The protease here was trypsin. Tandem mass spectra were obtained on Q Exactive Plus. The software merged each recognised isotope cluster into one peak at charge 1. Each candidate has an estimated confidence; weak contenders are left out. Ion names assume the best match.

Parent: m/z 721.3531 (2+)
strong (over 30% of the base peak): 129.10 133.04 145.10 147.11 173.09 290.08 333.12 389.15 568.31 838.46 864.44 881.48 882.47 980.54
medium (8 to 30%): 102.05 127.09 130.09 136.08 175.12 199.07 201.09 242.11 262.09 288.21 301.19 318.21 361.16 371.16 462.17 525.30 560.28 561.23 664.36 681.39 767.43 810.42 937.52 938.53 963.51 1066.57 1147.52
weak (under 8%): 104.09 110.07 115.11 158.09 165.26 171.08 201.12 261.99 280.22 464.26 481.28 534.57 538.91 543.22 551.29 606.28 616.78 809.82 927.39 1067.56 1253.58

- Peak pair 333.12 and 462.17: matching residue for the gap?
  Gap of 129.05 observed, consistent with residue mass 129.04 for glutamate (E).

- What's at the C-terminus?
  That is lysine (K).

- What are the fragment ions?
  y1 at 147.11, y2 at 318.21, y3 at 481.28, y4 at 568.31, y5 at 681.39, y6 at 810.42, y7 at 881.48, y8 at 980.54, b2 at 173.09, b3 at 333.12, b4 at 462.17, b5 at 561.23, y1-H2O at 129.10, y1-NH3 at 130.09, y2-NH3 at 301.19, y3-NH3 at 464.26, y4-NH3 at 551.29, y5-NH3 at 664.36, y7-NH3 at 864.44, y8-NH3 at 963.51, b5-H2O at 543.22, a2 at 145.10, internal-AE at 201.09, internal-IS at 201.12, internal-C[Carbamidomethyl]E-CO at 262.09, internal-C[Carbamidomethyl]E at 290.08, internal-C[Carbamidomethyl]EV at 389.15, imm(E) at 102.05, imm(C(cam)) at 133.04, imm(Y) at 136.08

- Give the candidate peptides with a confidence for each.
  TAC[Carbamidomethyl]EVAEISYK[Carbamyl]K
Posterior probability: 0.90